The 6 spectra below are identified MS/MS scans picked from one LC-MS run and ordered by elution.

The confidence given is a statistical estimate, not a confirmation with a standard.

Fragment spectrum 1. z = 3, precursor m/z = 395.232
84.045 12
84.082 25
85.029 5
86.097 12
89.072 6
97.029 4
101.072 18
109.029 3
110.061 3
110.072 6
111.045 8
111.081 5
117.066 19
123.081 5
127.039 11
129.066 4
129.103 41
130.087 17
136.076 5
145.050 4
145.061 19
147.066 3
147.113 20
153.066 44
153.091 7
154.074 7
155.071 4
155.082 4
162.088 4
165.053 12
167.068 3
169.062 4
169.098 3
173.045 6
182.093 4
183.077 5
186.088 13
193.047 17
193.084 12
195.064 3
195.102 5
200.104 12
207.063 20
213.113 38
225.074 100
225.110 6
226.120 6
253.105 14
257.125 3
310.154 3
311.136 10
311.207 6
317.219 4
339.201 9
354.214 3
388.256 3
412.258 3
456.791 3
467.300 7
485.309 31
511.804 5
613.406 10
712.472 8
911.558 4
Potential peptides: {"SGQAQVKPAGLK": "confident"}
Elemental formula: C51H90N16O16 | Bonds covered: 7 of 11 | Taxon: Nitrospira moscoviensis
Labelled peaks: immonium Q-NH3 = 84.045, immonium K-NH3 = 84.082, immonium L/I = 86.097, immonium Q = 101.072, a2 = 117.066, y1-H2O = 129.103, y1-NH3 = 130.087, b2 = 145.061, y1 = 147.113, PAG internal = 226.120, GQA internal = 257.125, y3 = 317.219, PAGL internal = 339.201, KPAG internal = 354.214, y4 = 388.256, y8-NH3^2 = 412.258, y5 = 485.309, y10-NH3^2 = 511.804, y6 = 613.406, y7 = 712.472

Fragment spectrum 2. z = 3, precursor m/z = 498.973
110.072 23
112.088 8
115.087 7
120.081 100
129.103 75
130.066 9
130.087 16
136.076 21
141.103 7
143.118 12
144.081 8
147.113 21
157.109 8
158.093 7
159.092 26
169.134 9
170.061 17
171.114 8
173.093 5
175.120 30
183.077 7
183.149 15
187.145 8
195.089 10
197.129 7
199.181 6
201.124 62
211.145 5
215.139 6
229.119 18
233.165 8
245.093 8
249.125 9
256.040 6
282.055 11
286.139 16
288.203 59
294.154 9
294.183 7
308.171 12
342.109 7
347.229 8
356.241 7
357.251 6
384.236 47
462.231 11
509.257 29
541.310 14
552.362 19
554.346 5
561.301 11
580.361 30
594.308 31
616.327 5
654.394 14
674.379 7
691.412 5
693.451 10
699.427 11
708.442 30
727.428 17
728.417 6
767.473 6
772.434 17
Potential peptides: {"RAGVPVFIIGHVTK isolated at M+1": "confident"}
Elemental formula: C70H116N20O16 | Bonds covered: 7 of 13 | Taxon: Nitrospira moscoviensis
Labelled peaks: immonium H = 110.072, immonium R-NH3 = 112.088, immonium F = 120.081, y1-H2O = 129.103, y1-NH3 = 130.087, y1 = 147.113, IGH internal = 308.171, y3 = 347.229, a4 = 356.241, b4 = 384.236, y5 = 541.310, a6 = 552.362, b6 = 580.361, y6 = 654.394, a7 = 699.427, b7 = 727.428, y7 = 767.473

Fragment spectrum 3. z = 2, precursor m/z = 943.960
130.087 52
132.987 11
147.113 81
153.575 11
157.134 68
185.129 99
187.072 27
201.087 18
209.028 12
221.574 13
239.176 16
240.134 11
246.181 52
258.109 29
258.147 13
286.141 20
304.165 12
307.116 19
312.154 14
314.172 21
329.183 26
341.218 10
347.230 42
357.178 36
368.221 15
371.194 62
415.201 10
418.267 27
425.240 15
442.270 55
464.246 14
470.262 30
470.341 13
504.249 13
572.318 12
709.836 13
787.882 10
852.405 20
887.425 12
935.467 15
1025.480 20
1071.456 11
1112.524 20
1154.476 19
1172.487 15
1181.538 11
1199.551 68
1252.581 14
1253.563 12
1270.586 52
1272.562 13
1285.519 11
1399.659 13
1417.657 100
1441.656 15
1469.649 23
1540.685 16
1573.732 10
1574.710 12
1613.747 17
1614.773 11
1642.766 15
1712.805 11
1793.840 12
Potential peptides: {"LAEGVFASSSGGPGTEATVK + a sodium ion in place of a proton (+21.982 Da) (site open)": "fairly confident"}
Taxon: Nitrospira moscoviensis
Labelled peaks: y1-NH3 = 130.087, y1 = 147.113, a2 = 157.134, b2 = 185.129, EG internal = 187.072, AE internal = 201.087, y2 = 246.181, AEG internal = 258.109, EGV internal = 286.141, GVF internal = 304.165, b3 = 314.172, y3 = 347.230, AEGV internal = 357.178, b4 = 371.194, y4 = 418.267, a5 = 442.270, b5 = 470.262, y11-H2O^2 = 504.249, y19^2 = 887.425, y11 = 1025.480, y12 = 1112.524, y13-H2O = 1181.538, y13 = 1199.551, y14-H2O = 1252.581, y14-NH3 = 1253.563, y14 = 1270.586, y15-H2O = 1399.659, y15 = 1417.657, a16 = 1441.656, b16 = 1469.649, b17 = 1540.685, y17 = 1573.732

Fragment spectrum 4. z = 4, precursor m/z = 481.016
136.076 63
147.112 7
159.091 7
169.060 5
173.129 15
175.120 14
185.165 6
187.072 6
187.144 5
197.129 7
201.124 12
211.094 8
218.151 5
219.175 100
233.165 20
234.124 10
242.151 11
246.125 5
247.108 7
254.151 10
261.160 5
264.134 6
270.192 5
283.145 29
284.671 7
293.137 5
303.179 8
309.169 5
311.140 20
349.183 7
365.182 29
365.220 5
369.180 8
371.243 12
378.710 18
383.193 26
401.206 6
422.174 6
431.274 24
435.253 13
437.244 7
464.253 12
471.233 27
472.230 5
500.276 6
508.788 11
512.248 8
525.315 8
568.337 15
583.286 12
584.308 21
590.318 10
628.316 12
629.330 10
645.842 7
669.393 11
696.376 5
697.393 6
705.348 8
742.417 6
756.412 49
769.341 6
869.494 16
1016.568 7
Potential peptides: {"EGLTVLQYFISTHGARK isolated at M+1": "confident"}
Elemental formula: C87H138N24O25 | Bonds covered: 10 of 16 | Taxon: Nitrospira moscoviensis
Labelled peaks: immonium Y = 136.076, y1 = 147.112, b2-H2O = 169.060, b2 = 187.072, y5^2 = 284.671, y7^2 = 378.710, b4-H2O = 383.193, b4 = 401.206, y4 = 431.274, y8^2 = 435.253, b5 = 500.276, y9^2 = 508.788, y5 = 568.337, y10^2 = 590.318, y11-NH3^2 = 645.842, y7 = 756.412, y8 = 869.494, y9 = 1016.568

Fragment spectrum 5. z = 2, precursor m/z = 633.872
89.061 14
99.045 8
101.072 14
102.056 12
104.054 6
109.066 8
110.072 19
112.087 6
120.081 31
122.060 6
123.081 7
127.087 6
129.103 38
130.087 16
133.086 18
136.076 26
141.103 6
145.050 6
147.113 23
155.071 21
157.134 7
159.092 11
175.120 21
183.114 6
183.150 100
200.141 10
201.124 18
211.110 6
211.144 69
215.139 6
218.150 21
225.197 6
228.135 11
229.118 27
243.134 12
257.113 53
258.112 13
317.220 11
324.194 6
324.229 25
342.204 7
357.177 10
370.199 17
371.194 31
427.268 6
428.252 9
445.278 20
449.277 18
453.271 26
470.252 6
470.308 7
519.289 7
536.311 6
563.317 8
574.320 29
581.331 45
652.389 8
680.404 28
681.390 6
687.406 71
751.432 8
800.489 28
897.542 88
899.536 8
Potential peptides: {"(+27.99)-DLLPILEQVAK": "fairly confident"}
Elemental formula: C58H99N13O18 | Bonds covered: 9 of 10 | Taxon: Nitrospira moscoviensis
Labelled peaks: immonium Q = 101.072, immonium E = 102.056, y1-H2O = 129.103, y1-NH3 = 130.087, y1 = 147.113, y2-H2O = 200.141, y2-NH3 = 201.124, y2 = 218.150, a2 = 229.118, b2 = 257.113, y3 = 317.220, LLP internal = 324.229, a3 = 342.204, EQV internal = 357.177, b3 = 370.199, LEQ internal = 371.194, y4-H2O = 427.268, y4-NH3 = 428.252, y4 = 445.278, y8^2 = 449.277, PILE internal = 453.271, y5 = 574.320, PILEQ internal = 581.331, PILEQV internal = 680.404, y6 = 687.406, y7 = 800.489, y8 = 897.542

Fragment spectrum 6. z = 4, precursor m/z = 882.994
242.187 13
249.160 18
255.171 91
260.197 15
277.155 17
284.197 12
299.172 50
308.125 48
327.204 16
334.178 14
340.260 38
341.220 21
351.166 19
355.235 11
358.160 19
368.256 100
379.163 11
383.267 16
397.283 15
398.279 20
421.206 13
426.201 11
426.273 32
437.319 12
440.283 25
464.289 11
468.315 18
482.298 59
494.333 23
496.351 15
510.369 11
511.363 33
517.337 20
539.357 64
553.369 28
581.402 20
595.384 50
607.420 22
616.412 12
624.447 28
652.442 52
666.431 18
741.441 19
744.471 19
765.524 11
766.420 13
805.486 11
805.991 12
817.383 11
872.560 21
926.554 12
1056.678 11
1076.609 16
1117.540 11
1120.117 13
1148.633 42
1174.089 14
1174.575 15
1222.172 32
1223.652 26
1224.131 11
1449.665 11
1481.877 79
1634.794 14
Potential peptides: {"(+27.99)-LLINLASGYLFGSGEDQLKPAGAEALKQVGSILK": "fairly confident"}
Elemental formula: C160H262N40O49 | Bonds covered: 17 of 33 | Taxon: Nitrospira moscoviensis
Labelled peaks: y2-H2O = 242.187, YL-CO internal = 249.160, b2 = 255.171, y2 = 260.197, YL internal = 277.155, NLA internal = 299.172, SGY internal = 308.125, GYL internal = 334.178, a3 = 340.260, LIN internal = 341.220, b3 = 368.256, ASGY internal = 379.163, PAGAE internal = 426.201, b4-H2O = 464.289, b4 = 482.298, y5 = 517.337, b5 = 595.384, y6 = 616.412, b6 = 666.431, y15^2 = 741.441, y7 = 744.471, y16^2 = 805.486, y16^2 iso1 = 805.991, y8 = 872.560, y10 = 1056.678, y21^2 = 1076.609, y22^2 = 1120.117, y23^2 = 1148.633, y24^2 = 1222.172, y15 = 1481.877

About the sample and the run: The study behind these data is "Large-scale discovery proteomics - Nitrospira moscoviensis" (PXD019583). The analysed material came from Nitrospira moscoviensis. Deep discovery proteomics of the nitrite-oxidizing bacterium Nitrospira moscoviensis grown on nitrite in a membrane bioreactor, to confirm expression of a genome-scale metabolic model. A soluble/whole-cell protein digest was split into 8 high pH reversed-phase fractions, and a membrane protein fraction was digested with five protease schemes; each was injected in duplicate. The sample: strain: M-1; genome: NZ_CP011801.1; material: cells; medium: NOB mineral salts medium with nitrite; setting: membrane bioreactor, steady state; extract: membrane protein fraction (DDM solubilised). The enzyme used for digestion was trypsin. Which instrument? Q Exactive.